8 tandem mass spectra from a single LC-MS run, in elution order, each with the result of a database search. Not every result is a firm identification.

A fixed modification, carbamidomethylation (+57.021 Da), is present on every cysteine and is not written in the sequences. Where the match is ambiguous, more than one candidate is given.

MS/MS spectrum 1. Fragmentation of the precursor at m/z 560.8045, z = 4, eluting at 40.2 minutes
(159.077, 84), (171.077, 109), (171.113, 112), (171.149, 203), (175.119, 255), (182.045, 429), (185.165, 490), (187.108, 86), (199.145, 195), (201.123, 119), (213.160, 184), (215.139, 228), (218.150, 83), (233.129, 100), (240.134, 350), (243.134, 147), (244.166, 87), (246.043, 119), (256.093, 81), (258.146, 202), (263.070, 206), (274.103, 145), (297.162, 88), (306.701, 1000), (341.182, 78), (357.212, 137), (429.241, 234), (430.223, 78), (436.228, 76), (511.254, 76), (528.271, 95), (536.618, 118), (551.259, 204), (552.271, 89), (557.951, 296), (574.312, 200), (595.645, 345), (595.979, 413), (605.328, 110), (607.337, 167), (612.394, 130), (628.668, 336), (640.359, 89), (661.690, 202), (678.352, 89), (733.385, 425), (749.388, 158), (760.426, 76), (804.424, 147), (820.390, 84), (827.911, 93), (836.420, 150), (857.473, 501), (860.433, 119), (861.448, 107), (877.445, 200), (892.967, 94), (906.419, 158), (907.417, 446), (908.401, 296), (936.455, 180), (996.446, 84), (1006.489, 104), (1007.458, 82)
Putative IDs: {"ASVVVIGATNRPNSM(ox)DPALRR": "90%"}
Bond coverage: 8 of 20
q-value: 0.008
Protein's organism: Ectocarpus siliculosus
Order taken from the database: A1-S2, G7-N13, S14-D16, P17-R20
Marked peaks: {"b2": 159.077, "y1": 175.119, "b3-18": 240.134, "b3": 258.146, "y5^2": 306.701, "b4": 357.212, "y15^3": 557.951, "y16^3": 595.645, "y16^3+i": 595.979, "y5": 612.394, "y17^3": 628.668, "b13^2": 640.359, "y18^3": 661.690, "y15-64^2": 804.424, "y15-17^2": 827.911, "y15^2": 836.420, "y16^2": 892.967}

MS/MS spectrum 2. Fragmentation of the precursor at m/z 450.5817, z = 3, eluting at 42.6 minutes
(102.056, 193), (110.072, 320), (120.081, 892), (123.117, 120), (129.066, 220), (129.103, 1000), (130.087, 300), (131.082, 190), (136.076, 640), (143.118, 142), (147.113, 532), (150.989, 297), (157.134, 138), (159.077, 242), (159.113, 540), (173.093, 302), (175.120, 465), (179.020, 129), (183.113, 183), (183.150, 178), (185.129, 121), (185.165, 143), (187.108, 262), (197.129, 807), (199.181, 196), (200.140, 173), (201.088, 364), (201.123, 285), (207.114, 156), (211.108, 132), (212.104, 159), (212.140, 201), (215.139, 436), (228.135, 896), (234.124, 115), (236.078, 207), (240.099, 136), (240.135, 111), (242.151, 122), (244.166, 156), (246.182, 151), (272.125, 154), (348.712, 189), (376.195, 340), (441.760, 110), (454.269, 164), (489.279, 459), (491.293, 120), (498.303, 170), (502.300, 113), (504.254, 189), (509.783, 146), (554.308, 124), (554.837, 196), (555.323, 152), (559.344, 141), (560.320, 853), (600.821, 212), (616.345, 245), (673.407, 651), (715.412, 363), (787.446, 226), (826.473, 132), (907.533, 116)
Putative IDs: {"EIAEAYLGKEVK": "90%"}
Bond coverage: 4 of 11
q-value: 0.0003
Protein's organism: Ectocarpus siliculosus
Order taken from the database: E1-I2, A3-E4, A5-E10
Marked peaks: {"a1": 102.056, "y1-18": 129.103, "y1-17": 130.087, "immonium Y": 136.076, "y1": 147.113, "a2": 215.139, "y2": 246.182, "y8^2": 454.269, "y9-18^2": 509.783, "y10^2": 554.308, "y8": 907.533}
Looks chimeric with: INIAISGGR/2 at m/z 450.77, with y1 175.120, b2 228.135, y4 376.195, y5 489.279, y6 560.320, y8 787.446

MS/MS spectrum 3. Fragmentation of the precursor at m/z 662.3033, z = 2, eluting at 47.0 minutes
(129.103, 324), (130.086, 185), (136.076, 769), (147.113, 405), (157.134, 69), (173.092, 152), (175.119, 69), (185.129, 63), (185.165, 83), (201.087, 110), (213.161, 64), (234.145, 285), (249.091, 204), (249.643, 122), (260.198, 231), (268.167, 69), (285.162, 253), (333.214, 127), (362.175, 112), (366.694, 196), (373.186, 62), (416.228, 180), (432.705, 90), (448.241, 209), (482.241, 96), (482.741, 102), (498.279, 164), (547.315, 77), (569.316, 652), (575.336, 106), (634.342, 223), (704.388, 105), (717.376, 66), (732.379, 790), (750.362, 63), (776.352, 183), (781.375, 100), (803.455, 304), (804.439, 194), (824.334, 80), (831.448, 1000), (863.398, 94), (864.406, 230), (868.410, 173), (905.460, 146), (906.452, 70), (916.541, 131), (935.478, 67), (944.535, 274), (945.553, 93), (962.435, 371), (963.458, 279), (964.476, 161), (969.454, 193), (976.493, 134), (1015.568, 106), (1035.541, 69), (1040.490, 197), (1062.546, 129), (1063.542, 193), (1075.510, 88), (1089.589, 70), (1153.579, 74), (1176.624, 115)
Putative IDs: {"M(ox)TIWDTAGQER": "90%"}
Bond coverage: 4 of 10
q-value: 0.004
Protein's organism: Ectocarpus siliculosus
Order taken from the database: M1-T2, D5-E10
Marked peaks: {"y1": 175.119, "b2": 249.091, "b3": 362.175, "y7": 776.352, "y8": 962.435, "y9": 1075.510}
Looks chimeric with: RVNQAYVIATSM(ox)SVDVSK/3 at m/z 662.01, with y1 147.113, y2 234.145, y3 333.214, y4 448.241, b4 498.279, b5 569.316, y6 634.342, b6 732.379, y7 781.375, b7 831.448, y8 868.410, b8 944.535, y9 969.454, b9 1015.568, y10 1040.490, y11 1153.579

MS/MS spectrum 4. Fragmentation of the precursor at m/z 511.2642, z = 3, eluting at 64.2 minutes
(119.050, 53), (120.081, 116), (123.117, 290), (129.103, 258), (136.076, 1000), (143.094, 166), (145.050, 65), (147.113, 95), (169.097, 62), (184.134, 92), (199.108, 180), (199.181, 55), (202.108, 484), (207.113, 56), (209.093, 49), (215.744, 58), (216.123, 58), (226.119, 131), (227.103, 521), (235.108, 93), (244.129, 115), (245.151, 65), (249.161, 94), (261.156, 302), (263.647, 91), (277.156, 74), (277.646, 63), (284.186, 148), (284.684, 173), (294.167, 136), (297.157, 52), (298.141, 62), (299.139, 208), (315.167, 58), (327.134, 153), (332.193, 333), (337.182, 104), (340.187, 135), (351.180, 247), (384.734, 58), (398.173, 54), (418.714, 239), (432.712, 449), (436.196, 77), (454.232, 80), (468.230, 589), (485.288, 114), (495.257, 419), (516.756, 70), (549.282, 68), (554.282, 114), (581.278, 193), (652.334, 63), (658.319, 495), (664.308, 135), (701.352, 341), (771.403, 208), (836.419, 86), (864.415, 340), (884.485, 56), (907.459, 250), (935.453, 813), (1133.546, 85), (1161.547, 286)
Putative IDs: {"VPTADVSVVDLTCR": "60%"}
Marked peaks: {"y3": 436.196, "y4": 549.282, "b7-18": 652.334, "y5": 664.308}
Looks chimeric with: RHPYFYAPELLYYANK/4 at m/z 512.01, with y1 147.113, y2 261.156, b2 294.167, y3 332.193, y4 495.257, b4 554.282, y5 658.319, b5 701.352, y6 771.403, b6 864.415, y7 884.485, b7 935.453, b9 1161.547

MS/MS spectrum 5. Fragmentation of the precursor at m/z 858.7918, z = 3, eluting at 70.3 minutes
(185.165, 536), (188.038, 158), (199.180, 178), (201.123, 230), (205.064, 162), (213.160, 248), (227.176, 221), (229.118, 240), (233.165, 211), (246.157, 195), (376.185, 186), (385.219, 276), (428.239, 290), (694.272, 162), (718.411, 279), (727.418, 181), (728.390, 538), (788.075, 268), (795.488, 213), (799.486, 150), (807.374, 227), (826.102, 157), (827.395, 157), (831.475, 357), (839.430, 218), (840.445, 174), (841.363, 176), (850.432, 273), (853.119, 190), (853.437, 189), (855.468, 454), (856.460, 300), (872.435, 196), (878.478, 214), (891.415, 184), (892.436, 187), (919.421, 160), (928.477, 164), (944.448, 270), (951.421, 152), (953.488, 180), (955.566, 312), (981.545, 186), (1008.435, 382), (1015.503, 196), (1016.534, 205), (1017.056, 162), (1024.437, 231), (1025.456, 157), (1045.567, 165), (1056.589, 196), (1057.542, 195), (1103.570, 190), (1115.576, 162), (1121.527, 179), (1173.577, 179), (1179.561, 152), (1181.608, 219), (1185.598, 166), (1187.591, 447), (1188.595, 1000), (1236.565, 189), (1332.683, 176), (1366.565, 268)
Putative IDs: {"VINDTFGLKEGLMTTVHAVTATQK": "60%"}
Marked peaks: {"a2": 185.165, "b2": 213.160, "y8^2": 428.239, "y7": 718.411, "y22^3": 788.075, "prec-17^3": 853.119, "y8": 855.468, "y21-18^2": 1115.576, "y22^2": 1181.608}

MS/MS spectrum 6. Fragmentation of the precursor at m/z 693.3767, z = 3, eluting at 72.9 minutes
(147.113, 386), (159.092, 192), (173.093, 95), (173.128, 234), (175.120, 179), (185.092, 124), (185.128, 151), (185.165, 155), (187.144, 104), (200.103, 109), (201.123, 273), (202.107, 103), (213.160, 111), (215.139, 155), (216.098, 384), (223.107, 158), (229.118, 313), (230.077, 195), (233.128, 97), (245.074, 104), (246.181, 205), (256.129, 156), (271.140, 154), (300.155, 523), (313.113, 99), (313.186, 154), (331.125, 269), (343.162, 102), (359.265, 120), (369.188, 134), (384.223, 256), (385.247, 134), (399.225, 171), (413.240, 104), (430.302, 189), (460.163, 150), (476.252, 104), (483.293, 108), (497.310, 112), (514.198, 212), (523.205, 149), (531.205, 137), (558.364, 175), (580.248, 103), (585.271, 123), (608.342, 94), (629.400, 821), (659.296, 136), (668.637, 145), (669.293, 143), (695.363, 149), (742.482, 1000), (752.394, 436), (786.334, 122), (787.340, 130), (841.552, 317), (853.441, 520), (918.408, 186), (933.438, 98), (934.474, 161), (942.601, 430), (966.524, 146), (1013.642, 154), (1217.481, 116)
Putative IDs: {"IDALVAGVGTGGTLTGSGQYLK": "90%"}
Bond coverage: 8 of 21
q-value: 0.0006
Protein's organism: Ectocarpus siliculosus
Order taken from the database: I1-D2, V5-T13, G16-S17, G18-L21
Marked peaks: {"y1": 147.113, "a2": 201.123, "b2": 229.118, "b3": 300.155, "a4": 385.247, "int. DALV": 399.225, "b4": 413.240, "y5": 608.342, "y7": 752.394, "y8": 853.441, "y9": 966.524}
Looks chimeric with: TNDEAGDGTTTATVLAQAIVK/3 at m/z 692.69, with b2 216.098, y2 246.181, b3 331.125, y3 359.265, y4 430.302, b5 531.205, y5 558.364, y6 629.400, y7 742.482, y8 841.552, y9 942.601, y10 1013.642

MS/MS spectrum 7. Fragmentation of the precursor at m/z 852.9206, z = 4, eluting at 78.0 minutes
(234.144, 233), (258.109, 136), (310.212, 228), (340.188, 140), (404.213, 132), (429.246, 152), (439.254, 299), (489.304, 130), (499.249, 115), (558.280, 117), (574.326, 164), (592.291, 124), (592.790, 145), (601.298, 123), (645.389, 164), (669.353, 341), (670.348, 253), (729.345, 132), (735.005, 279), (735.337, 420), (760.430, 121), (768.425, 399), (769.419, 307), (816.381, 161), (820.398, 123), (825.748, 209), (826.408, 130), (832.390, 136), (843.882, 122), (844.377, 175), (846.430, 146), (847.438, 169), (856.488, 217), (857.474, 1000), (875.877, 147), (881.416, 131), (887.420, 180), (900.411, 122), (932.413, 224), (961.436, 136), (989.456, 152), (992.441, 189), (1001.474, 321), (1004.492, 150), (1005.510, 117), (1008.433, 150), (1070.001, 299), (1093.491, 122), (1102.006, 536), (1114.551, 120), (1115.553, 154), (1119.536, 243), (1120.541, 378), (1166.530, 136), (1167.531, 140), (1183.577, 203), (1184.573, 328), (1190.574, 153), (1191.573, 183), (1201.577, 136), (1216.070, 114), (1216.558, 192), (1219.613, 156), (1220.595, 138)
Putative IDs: {"AVQEAGLVPIVEPEILM(ox)DGDHNM(ox)ATTAAVQEK": "90%"}
Bond coverage: 12 of 31
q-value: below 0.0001
Protein's organism: Ectocarpus siliculosus
Order taken from the database: A1-A5, G6-L7, P9-I10, P13-I15, M17-H21, N22-A24, T25-A27, A28-V29, Q30-K32
Marked peaks: {"int. EAG": 258.109, "int. LVP": 310.212, "int. PEI": 340.188, "y3": 404.213, "int. PIVE": 439.254, "b5": 499.249, "y5": 574.326, "b7": 669.353, "y20^3": 735.005, "y20^3+i": 735.337, "b8": 768.425, "y8": 847.438, "y16^2": 875.877, "y17-64^2": 900.411, "y17^2": 932.413, "y20-64^2": 1070.001, "y20-17^2": 1093.491, "y20^2": 1102.006, "b21^2": 1115.553, "y21^2": 1166.530, "y22^2": 1216.070}

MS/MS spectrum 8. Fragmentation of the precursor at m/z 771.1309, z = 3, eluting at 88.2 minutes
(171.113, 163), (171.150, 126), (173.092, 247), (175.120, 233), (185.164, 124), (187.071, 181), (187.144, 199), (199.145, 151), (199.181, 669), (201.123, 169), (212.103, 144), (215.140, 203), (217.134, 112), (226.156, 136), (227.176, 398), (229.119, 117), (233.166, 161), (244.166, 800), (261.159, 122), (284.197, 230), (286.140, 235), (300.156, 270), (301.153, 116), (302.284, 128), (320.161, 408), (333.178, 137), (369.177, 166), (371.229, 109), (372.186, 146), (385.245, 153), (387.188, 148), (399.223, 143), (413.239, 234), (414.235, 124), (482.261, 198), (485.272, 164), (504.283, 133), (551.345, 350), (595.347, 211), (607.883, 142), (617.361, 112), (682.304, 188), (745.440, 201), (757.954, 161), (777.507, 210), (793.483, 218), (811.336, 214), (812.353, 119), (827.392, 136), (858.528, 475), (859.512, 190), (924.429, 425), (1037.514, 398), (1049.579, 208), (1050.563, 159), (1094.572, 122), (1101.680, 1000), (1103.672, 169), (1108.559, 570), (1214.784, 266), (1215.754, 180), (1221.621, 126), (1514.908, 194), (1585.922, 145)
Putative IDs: {"LLGEVTIASGGVLPNIHAVLLPK": "90%"}
Bond coverage: 9 of 22
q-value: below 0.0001
Order taken from the database: V5-I7, S9-V12, P14-I16, H17-L21, P22-K23
Marked peaks: {"a2": 199.181, "y2-18": 226.156, "b2": 227.176, "y2": 244.166, "b3": 284.197, "int. GEV": 286.140, "int. LGE": 300.156, "int. SGGV": 301.153, "a4": 385.245, "int. GEVT": 387.188, "int. LGEV": 399.223, "b4": 413.239, "y10^2": 551.345, "b6-18": 595.347, "y11^2": 607.883, "y15^2": 757.954, "y7": 777.507, "y16^2": 793.483, "y10": 1101.680, "y11": 1214.784, "y15": 1514.908, "y16": 1585.922}

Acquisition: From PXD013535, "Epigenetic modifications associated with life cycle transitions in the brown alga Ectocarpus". Sample origin: Ectocarpus siliculosus. Recorded for this sample: strain: Ec32; material: histones from isolated nuclei; extract: acid-extracted histones, SDS-PAGE gel band, protease digest. The proteins were cleaved with trypsin. Acquisition details: instrument Q Exactive HF-X, fragmentation HCD.